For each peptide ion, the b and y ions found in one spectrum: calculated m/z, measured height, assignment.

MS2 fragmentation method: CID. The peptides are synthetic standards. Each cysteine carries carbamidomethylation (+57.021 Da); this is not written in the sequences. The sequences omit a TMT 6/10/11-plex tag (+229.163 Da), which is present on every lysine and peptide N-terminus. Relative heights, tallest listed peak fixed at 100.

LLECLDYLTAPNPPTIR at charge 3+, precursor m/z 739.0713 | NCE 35
243.655 <3> y4++
288.203 <2> y2+
292.182 <2> y5++
343.254 <2> b1+
389.251 <2> y3+
397.730 <17> y7++
433.248 <3> y8++
483.772 <2> y9++
486.303 <3> y4+
540.314 <2> y10++
583.356 <22> y5+
585.381 <5> b3+
621.846 <2> y11++
679.359 <2> y12++
697.399 <5> y6+
745.412 <2> b4+
794.452 <100> y7+
815.917 <2> y14++
858.496 <2> b5+
865.489 <12> y8+
966.537 <14> y9+
973.523 <12> b6+
1136.586 <9> b7+
1421.755 <6> b10+

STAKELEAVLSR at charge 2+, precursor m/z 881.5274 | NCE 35
317.202 <4> b1+
375.235 <8> y3+
418.250 <4> b2+
474.303 <8> y4+
489.287 <8> b3+
544.839 <8> b6++
545.341 <71> y5+
609.361 <58> b7++
637.388 <8> y9++
644.879 <100> b8++
672.906 <12> y10++
674.383 <12> y6+
694.414 <88> b9++
723.430 <21> y11++
750.956 <58> b10++
787.467 <46> y7+
794.472 <38> b11++
846.545 <21> b4+
916.510 <17> y8+
975.588 <42> b5+
1088.672 <17> b6+
1217.714 <62> b7+
1273.768 <12> y9+
1288.751 <17> b8+
1344.805 <12> y10+
1387.820 <17> b9+
1445.853 <12> y11+
1500.904 <17> b10+
1587.936 <21> b11+

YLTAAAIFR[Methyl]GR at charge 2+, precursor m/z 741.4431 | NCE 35
232.140 <1> y2+
393.234 <12> b1+
402.257 <1> y3+
506.318 <12> b2+
545.330 <1> y10++
549.326 <2> y4+
607.365 <8> b3+
625.877 <5> b9++
654.387 <11> b10++
662.410 <10> y5+
678.402 <8> b4+
733.447 <100> y6+
749.440 <5> b5+
804.484 <3> y7+
820.477 <14> b6+
875.521 <4> y8+
933.561 <13> b7+
976.569 <6> y9+
1080.629 <4> b8+
1089.653 <5> y10+
1250.746 <3> b9+
1307.767 <5> b10+

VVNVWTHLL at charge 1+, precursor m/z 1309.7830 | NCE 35
428.307 <3> b2+
542.350 <19> b3+
641.418 <32> b4+
669.372 <1> y5+
768.440 <1> y6+
827.498 <39> b5+
882.483 <5> y7+
928.545 <50> b6+
981.552 <6> y8+
1065.604 <77> b7+
1178.688 <100> b8+

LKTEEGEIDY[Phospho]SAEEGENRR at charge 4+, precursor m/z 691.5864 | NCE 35
223.135 <15> y3++
254.128 <1> y6+++
287.656 <3> y4++
316.167 <43> y5++
331.220 <3> y2+
343.254 <4> b1+
350.760 <7> b2++
380.688 <31> y6++
401.284 <4> b3++
445.263 <18> y3+
465.805 <21> b4++
480.728 <10> y8++
506.879 <2> y12+++
524.244 <12> y9++
530.326 <46> b5++
549.893 <2> y13+++
558.837 <12> b6++
568.900 <3> y14+++
574.306 <2> y4+
611.914 <3> y15+++
623.358 <47> b7++
631.327 <7> y5+
645.759 <44> y10++
654.929 <1> y16+++
679.900 <26> b8++
700.512 <5> b2+
703.273 <5> y11++
737.414 <100> b9++
759.815 <9> y12++
760.370 <16> y6+
801.560 <6> b3+
807.697 <15> y18+++
824.336 <3> y13++
852.847 <28> y14++
858.929 <32> b10++
863.742 <56> b18+++
889.412 <7> y7+
902.445 <16> b11++
917.368 <6> y15++
930.602 <10> b4+
937.963 <12> b12++
960.449 <2> y8+
1002.484 <41> b13++
1032.413 <5> y17++
1059.645 <4> b5+
1067.006 <27> b14++
1095.516 <4> b15++
1116.667 <2> b6+
1160.038 <15> b16++
1217.059 <3> b17++
1245.709 <3> b7+
1290.511 <1> y10+
1358.793 <1> b8+

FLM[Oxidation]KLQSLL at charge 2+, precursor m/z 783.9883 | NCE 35
377.239 <18> b1+
460.277 <2> y4+
465.813 <3> y6++
490.323 <89> b2+
497.812 <9> b4++
539.331 <47> y7++
554.354 <100> b5++
573.361 <9> y5+
595.873 <2> y8++
618.383 <74> b6++
637.358 <9> b3+
661.899 <83> b7++
718.441 <92> b8++
930.619 <15> y6+
994.616 <4> b4+
1077.654 <11> y7+
1107.700 <7> b5+
1190.738 <12> y8+
1235.759 <1> b6+